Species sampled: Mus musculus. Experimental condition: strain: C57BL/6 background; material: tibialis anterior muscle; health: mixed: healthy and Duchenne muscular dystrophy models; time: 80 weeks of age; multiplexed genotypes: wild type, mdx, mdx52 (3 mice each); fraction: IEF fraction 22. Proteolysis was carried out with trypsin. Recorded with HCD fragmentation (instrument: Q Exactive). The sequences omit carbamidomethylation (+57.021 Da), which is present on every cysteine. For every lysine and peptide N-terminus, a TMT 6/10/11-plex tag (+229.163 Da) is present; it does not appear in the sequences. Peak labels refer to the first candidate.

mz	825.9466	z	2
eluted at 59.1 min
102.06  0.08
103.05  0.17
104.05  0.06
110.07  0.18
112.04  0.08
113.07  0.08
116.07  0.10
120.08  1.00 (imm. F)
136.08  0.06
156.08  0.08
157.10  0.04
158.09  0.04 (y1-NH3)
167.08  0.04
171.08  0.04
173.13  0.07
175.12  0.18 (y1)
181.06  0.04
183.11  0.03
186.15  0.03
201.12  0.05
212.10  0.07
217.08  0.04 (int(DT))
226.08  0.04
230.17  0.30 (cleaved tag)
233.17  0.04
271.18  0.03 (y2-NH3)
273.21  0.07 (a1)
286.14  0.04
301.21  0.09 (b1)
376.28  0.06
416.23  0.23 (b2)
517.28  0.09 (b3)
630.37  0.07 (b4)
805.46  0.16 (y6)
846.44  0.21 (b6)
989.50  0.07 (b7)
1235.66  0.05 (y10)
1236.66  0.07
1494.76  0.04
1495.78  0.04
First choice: ADTLTDE[Methyl]INFLR [90%]
Modifications: methylation on E7
Chemical formula: C70[13C]4H120N17[15N]O24
Monoisotopic mass: 1649.8827 Da
Precursor mass error: -2.5 ppm
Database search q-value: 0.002
Order not fixed by the main ion series: T5-D6, I8-L11